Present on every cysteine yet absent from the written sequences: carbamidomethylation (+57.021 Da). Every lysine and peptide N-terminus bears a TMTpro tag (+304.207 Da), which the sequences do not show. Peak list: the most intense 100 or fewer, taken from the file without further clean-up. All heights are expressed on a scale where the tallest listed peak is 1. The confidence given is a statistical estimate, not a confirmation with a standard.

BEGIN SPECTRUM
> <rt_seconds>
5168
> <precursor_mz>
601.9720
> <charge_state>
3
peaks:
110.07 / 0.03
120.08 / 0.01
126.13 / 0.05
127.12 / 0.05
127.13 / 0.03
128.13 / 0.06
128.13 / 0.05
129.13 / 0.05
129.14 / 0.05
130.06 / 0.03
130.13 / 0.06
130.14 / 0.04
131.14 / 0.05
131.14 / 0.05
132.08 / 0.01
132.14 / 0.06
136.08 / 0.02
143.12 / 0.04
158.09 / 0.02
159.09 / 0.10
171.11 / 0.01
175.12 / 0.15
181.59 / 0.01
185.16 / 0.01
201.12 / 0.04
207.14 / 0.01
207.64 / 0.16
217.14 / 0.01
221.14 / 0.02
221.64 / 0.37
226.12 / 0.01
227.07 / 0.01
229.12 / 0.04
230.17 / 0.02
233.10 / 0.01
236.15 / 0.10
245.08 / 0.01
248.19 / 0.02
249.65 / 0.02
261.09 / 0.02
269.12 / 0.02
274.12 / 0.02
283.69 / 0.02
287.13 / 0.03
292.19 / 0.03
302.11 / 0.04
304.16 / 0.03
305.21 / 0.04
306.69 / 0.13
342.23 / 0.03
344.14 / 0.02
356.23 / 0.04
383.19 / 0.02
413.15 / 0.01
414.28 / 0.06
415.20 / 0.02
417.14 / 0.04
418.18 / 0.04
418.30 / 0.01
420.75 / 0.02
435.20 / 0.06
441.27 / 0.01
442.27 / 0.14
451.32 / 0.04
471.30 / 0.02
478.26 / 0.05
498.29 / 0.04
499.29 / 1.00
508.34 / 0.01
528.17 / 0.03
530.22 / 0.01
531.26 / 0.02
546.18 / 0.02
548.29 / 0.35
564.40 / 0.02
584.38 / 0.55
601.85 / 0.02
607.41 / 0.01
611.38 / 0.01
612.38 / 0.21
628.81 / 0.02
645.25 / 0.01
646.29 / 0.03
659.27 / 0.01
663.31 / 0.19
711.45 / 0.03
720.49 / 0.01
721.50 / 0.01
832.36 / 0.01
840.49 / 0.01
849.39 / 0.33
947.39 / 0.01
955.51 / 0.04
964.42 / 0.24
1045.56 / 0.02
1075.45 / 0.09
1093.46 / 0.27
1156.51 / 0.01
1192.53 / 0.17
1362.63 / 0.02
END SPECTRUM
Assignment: HGIVEDWDLMER - almost certain
Chemical formula: C73[13C]7H123N19[15N]2O24S; Monoisotopic mass: 1802.8946 Da; Error: -0.2 ppm; Share of listed intensity explained: 87%; Precursor neutral mass: 1802.894 Da
Fragment annotation: 110.07: Imm-H, 126.13: reporter, 127.12: reporter, 127.13: reporter, 128.13: reporter, 128.13: reporter, 129.13: reporter, 129.14: reporter, 130.13: reporter, 130.14: reporter, 131.14: reporter, 131.14: reporter, 132.14: reporter, 143.12: internal-GI-CO, 158.09: y1-NH3, 159.09: Imm-W, 171.11: internal-GI, 175.12: y1, 201.12: internal-VE-CO, 221.64: b1²⁺, 227.07: internal-ED-H2O, 229.12: internal-VE, 233.10: internal-ME-CO, 245.08: internal-ED, 261.09: internal-ME, 274.12: internal-DW-CO, 287.13: y2-NH3, 302.11: internal-DW, 304.16: y2, 305.21: cleaved tag, 306.69: b3²⁺, 344.14: internal-VED, 356.23: b4²⁺, 414.28: a1, 415.20: internal-WDL, 417.14: internal-DWD, 418.18: y3-NH3, 420.75: b5²⁺, 435.20: y3, 442.27: b1, 471.30: a2, 478.26: b6²⁺, 499.29: b2, 530.22: internal-VEDW, 531.26: y4-NH3, 546.18: internal-EDWD, 548.29: y4, 584.38: a3, 612.38: b3, 628.81: b8²⁺, 646.29: y5-NH3, 663.31: y5, 711.45: b4, 832.36: y6-NH3, 840.49: b5, 849.39: y6, 947.39: y7-NH3, 955.51: b6, 964.42: y7, 1075.45: y8-H2O, 1093.46: y8, 1192.53: y9, 1362.63: y11

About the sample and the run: The sample was obtained from Mus musculus. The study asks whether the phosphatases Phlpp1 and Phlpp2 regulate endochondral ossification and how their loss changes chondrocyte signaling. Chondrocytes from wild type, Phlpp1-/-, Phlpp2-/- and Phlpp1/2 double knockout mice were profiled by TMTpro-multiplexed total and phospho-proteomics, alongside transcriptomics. Sample details: material: chondrocytes; extract: total protein (unenriched); fraction: 06. Peptides were generated by digestion with trypsin. Mass spectrometer: Orbitrap Fusion Lumos.